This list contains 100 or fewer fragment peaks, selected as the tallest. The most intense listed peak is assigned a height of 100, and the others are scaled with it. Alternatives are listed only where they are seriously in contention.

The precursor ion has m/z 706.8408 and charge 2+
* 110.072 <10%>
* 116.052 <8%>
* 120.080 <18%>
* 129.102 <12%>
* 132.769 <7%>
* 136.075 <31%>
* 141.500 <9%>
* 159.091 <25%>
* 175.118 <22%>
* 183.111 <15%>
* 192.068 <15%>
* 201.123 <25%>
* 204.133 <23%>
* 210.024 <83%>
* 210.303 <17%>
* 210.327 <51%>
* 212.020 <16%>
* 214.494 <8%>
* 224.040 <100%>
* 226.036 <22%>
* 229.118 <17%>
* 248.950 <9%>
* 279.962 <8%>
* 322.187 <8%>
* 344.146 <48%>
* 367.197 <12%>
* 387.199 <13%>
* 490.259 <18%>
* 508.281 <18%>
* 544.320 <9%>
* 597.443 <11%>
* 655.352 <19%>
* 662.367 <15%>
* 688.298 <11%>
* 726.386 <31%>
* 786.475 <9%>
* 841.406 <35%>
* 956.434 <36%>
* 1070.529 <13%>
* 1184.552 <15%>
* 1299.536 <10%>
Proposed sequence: LDDLDDAFSVFR, probability 0.99
Chemical formula: C63H93N15O22 | Precursor mass error: +3.6 ppm | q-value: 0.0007 | Observed mass: 1411.667 Da
Assigned peaks:
imm. F 120.080
y1 175.118
a2 201.123
b2 229.118
y2 322.187
b3 344.146
y4 508.281
y5 655.352
y6 726.386
y7 841.406
y8 956.434
y10 1184.552

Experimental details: The protease used was trypsin. Spectra from Q Exactive HF.